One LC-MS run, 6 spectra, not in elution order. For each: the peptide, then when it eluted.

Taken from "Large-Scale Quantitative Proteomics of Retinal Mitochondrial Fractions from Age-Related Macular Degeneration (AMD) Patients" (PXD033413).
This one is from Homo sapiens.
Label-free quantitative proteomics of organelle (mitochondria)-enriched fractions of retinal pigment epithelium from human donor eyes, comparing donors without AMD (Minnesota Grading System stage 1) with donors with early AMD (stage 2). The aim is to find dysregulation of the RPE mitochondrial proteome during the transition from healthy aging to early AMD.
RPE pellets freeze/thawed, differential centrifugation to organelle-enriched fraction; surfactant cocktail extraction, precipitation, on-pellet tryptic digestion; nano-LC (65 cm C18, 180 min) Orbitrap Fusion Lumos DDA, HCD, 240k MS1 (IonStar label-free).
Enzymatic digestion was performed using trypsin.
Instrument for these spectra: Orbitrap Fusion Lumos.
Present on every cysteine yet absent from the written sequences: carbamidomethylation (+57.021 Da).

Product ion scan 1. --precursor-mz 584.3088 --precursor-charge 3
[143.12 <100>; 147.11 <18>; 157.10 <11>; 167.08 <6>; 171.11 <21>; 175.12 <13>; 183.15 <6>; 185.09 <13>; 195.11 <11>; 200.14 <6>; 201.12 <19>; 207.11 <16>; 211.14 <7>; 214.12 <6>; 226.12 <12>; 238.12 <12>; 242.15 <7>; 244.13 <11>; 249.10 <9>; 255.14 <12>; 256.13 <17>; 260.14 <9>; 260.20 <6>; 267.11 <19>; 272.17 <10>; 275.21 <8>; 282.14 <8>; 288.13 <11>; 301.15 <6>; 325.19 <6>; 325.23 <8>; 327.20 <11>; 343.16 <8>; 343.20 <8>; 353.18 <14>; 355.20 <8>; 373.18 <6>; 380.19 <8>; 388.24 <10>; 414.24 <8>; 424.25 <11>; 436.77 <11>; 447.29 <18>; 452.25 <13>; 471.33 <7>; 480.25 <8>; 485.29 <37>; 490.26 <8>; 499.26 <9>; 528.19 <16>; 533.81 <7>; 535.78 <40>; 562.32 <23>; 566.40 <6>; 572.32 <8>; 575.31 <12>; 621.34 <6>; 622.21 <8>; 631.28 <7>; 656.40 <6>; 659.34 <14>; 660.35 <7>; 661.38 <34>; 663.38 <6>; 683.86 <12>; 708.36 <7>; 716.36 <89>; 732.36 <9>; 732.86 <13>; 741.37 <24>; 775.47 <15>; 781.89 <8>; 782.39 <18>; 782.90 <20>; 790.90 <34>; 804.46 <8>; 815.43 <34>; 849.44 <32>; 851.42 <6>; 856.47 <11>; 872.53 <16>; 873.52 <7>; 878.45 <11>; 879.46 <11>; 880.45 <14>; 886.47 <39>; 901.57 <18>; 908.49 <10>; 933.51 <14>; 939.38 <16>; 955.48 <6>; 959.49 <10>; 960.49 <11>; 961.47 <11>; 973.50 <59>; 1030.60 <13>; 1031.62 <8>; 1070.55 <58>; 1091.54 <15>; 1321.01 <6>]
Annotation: {"147.11": "y1+", "275.21": "y2+", "447.29": "y4+", "562.32": "y5+", "661.38": "y6+", "849.44": "y8+", "1091.54": "y10+", "683.86": "y12++", "741.37": "y13++", "790.90": "y14++", "171.11": "b2+", "959.49": "b9+", "480.25": "b9++", "732.36": "y13-H2O++", "781.89": "y14-H2O++", "782.39": "y14-NH3++", "143.12": "a2+", "288.13": "int GMV", "490.26": "int VDKF", "732.86": "y13-H2O++ M+1", "782.90": "y14-NH3++ M+1", "960.49": "b9+ M+1"}
Ranking:
* GLVDKFNQGMVDTAKK (prob. 99%)
Recorded at 46.5 min

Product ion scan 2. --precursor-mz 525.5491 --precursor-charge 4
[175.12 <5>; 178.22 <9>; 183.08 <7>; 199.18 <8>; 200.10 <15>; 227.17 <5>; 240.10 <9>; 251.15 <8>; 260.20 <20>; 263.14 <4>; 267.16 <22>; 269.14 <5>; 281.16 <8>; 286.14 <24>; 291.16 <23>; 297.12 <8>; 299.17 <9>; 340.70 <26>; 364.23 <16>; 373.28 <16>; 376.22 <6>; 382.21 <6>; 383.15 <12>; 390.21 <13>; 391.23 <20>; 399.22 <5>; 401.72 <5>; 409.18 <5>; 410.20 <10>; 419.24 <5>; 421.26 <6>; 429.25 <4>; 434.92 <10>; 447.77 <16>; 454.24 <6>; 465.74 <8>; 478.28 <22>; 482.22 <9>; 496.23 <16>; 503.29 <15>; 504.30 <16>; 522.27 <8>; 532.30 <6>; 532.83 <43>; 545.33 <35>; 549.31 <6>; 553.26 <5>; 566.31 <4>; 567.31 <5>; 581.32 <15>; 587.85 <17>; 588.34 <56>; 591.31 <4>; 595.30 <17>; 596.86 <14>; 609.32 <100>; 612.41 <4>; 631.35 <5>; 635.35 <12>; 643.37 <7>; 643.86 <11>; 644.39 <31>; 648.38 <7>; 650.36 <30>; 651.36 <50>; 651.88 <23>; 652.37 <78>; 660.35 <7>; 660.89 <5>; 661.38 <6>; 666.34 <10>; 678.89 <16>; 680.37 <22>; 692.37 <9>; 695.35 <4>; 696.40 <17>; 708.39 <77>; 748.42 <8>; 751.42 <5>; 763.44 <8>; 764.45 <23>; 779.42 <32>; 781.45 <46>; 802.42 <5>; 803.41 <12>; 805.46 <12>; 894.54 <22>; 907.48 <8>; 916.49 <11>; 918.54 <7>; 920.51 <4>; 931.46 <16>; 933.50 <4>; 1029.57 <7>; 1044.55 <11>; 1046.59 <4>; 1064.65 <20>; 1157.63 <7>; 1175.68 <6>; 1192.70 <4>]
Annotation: {"260.20": "y2+", "373.28": "y3+", "545.33": "y5+", "644.39": "y6+", "781.45": "y7+", "391.23": "y7++", "894.54": "y8+", "447.77": "y8++", "1064.65": "y10+", "532.83": "y10++", "1192.70": "y11+", "596.86": "y11++", "660.89": "y12++", "696.40": "y13++", "227.17": "b2+", "364.23": "b3+", "421.26": "b4+", "478.28": "b5+", "609.32": "b6+", "708.39": "b7+", "779.42": "b8+", "390.21": "b8++", "907.48": "b9+", "454.24": "b9++", "763.44": "y7-H2O+", "1175.68": "y11-NH3+", "587.85": "y11-H2O++", "588.34": "y11-NH3++", "651.88": "y12-H2O++", "652.37": "y12-NH3++", "591.31": "b6-H2O+", "199.18": "a2+", "581.32": "a6+", "751.42": "a8+", "200.10": "int AQ", "251.15": "int LH", "286.14": "int GDI", "299.17": "int VAQ", "383.15": "int HGGM", "399.22": "int GDII", "409.18": "int HVGD"}
Ranking:
* ILHGGMVAQQGLLHVGDIIK (prob. 99%)
Recorded at 88.3 min

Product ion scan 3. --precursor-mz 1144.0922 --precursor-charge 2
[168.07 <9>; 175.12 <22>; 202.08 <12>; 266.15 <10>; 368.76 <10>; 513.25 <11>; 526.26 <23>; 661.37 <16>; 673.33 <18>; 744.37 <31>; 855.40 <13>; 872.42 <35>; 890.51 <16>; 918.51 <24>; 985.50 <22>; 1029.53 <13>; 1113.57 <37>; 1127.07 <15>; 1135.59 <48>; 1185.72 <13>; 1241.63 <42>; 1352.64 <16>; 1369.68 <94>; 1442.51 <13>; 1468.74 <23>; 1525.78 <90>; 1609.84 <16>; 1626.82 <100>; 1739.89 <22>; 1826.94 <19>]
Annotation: {"175.12": "y1+", "526.26": "y4+", "673.33": "y5+", "744.37": "y6+", "872.42": "y7+", "985.50": "y8+", "1113.57": "y9+", "1241.63": "y10+", "1369.68": "y11+", "1468.74": "y12+", "1525.78": "y13+", "1626.82": "y14+", "1739.89": "y15+", "1826.94": "y16+", "661.37": "b6+", "918.51": "b9+", "855.40": "y7-NH3+", "1352.64": "y11-NH3+", "1029.53": "b10-NH3+", "890.51": "a9+", "1135.59": "precursor-NH3++", "202.08": "int NS"}
Ranking:
* KFANSLTGVQQQLQAFSTYR (prob. 99%)
Recorded at 99.8 min

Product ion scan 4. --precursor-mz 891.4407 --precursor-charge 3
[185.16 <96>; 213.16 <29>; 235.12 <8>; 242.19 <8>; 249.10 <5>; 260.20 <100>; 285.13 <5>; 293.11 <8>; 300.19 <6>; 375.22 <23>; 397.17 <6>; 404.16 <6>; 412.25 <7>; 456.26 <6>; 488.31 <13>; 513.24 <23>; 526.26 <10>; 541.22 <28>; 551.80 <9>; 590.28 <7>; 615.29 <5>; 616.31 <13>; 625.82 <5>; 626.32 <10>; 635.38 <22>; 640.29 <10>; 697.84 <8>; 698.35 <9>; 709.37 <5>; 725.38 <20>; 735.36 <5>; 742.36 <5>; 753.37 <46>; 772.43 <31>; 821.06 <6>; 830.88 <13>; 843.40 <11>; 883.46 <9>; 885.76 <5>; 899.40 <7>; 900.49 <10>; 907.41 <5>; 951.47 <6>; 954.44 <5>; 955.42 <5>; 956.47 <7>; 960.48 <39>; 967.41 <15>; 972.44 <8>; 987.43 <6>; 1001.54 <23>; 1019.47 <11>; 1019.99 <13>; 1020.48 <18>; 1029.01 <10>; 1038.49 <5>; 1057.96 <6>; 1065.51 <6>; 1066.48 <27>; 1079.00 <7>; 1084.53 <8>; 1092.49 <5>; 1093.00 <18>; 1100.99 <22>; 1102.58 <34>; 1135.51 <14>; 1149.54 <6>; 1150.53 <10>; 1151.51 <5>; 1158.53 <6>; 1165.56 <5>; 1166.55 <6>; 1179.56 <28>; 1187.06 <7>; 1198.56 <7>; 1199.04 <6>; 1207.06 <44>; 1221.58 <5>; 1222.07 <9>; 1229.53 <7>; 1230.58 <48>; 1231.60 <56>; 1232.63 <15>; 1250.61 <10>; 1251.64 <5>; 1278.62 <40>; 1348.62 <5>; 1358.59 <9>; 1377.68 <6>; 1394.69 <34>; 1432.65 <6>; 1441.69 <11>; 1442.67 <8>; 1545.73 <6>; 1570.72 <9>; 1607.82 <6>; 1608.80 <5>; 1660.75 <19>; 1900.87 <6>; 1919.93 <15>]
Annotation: {"260.20": "y2+", "375.22": "y3+", "488.31": "y4+", "635.38": "y5+", "772.43": "y6+", "900.49": "y7+", "1001.54": "y8+", "1102.58": "y9+", "551.80": "y9++", "1394.69": "y11+", "697.84": "y11++", "1607.82": "y14+", "1919.93": "y18+", "960.48": "y18++", "1029.01": "y19++", "1187.06": "y22++", "1230.58": "y23++", "213.16": "b2+", "300.19": "b3+", "616.31": "b6+", "753.37": "b7+", "1065.51": "b11+", "1179.56": "b13+", "590.28": "b13++", "1278.62": "b14+", "1441.69": "b15+", "1570.72": "b16+", "1900.87": "b19+", "1019.47": "b20++", "1093.00": "b21++", "1149.54": "b22++", "1207.06": "b23++", "242.19": "y2-H2O+", "883.46": "y7-NH3+", "1377.68": "y11-NH3+", "951.47": "y18-H2O++", "1019.99": "y19-H2O++", "1020.48": "y19-NH3++", "1084.53": "y20-NH3++", "1221.58": "y23-H2O++", "1222.07": "y23-NH3++", "735.36": "b7-H2O+", "1198.56": "b23-NH3++", "185.16": "a2+", "725.38": "a7+", "885.76": "precursor-NH3+++", "235.12": "int HP", "285.13": "int HF", "293.11": "int YE", "397.17": "int MQH", "404.16": "int SGMQ", "698.35": "y11++ M+1"}
Ranking:
* LVSGMQHPGSAGGVYETTQHFIDIK (prob. 99%)
Recorded at 75.3 min

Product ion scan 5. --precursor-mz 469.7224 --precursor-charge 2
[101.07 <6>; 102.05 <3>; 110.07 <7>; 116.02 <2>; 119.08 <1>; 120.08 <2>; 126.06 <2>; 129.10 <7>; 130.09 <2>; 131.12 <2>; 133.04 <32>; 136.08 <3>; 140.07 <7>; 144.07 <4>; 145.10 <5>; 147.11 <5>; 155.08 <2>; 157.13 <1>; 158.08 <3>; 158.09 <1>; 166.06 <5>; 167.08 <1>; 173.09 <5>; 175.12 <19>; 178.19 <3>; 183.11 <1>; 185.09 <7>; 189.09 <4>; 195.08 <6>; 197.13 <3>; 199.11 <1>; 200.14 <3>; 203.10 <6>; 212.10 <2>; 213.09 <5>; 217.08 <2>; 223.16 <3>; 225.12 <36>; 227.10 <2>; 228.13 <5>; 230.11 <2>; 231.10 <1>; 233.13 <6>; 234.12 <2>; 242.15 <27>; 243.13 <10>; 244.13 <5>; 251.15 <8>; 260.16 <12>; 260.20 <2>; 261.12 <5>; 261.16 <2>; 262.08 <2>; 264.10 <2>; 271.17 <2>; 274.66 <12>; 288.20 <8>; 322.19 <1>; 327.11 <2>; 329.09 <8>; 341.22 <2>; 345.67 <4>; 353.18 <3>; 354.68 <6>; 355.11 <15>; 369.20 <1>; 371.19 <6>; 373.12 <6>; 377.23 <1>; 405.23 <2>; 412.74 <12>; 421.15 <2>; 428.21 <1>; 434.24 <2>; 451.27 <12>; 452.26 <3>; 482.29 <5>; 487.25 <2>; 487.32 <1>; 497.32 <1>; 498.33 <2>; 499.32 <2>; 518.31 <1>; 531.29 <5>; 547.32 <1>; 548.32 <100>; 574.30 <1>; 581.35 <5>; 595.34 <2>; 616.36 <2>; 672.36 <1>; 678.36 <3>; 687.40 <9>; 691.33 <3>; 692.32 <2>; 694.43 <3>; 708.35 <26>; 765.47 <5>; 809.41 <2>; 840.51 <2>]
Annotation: {"175.12": "y1+", "288.20": "y2+", "451.27": "y3+", "548.32": "y4+", "274.66": "y4++", "708.35": "y5+", "354.68": "y5++", "231.10": "b2+", "158.09": "y1-NH3+", "271.17": "y2-NH3+", "434.24": "y3-NH3+", "531.29": "y4-NH3+", "691.33": "y5-NH3+", "213.09": "b2-H2O+", "373.12": "b3-H2O+", "102.05": "a1+", "203.10": "a2+", "421.15": "int CPY", "133.04": "C(cam) immonium", "136.08": "Y immonium"}
Ranking:
* ETCPYIR (prob. 99%)
Recorded at 28.2 min

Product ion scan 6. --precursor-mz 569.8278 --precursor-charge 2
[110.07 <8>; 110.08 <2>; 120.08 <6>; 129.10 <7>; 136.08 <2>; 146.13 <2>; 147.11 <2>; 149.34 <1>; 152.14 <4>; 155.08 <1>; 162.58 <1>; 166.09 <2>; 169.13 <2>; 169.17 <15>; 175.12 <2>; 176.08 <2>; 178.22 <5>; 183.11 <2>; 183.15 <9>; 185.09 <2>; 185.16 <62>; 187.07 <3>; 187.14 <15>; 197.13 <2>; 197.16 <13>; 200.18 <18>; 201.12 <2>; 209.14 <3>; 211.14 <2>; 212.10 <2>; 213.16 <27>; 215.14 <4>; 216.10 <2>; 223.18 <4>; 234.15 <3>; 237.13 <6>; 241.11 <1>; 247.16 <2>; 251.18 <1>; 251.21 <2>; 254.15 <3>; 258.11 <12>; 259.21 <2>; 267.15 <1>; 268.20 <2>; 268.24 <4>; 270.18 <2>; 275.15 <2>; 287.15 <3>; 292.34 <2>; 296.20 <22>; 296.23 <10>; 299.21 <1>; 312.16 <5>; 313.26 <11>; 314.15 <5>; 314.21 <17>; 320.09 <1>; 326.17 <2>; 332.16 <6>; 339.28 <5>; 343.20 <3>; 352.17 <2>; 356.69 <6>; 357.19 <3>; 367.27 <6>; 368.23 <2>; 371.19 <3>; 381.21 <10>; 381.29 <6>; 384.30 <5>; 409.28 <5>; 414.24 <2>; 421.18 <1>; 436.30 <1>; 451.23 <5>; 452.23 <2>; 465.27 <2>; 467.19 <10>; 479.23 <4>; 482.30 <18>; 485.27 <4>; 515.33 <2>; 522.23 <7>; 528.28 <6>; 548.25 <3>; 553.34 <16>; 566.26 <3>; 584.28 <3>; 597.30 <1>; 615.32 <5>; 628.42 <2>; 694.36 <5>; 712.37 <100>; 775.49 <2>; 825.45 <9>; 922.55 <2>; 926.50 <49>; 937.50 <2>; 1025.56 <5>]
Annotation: {"147.11": "y1+", "234.15": "y2+", "381.21": "y3+", "528.28": "y4+", "615.32": "y5+", "712.37": "y6+", "356.69": "y6++", "825.45": "y7+", "926.50": "y8+", "1025.56": "y9+", "213.16": "b2+", "314.21": "b3+", "129.10": "y1-H2O+", "597.30": "y5-H2O+", "694.36": "y6-H2O+", "296.20": "b3-H2O+", "409.28": "b4-H2O+", "185.16": "a2+", "183.11": "int VT-H2O", "183.15": "int IP-CO", "185.09": "int PS", "187.14": "int TI-CO", "197.13": "int TI-H2O", "201.12": "int VT", "211.14": "int IP", "215.14": "int TI", "314.15": "int PSF-H2O", "332.16": "int PSF", "479.23": "int PSFF", "566.26": "int PSFFS", "120.08": "F immonium"}
Ranking:
* LVTIPSFFSK (prob. 99%)
Recorded at 113.7 min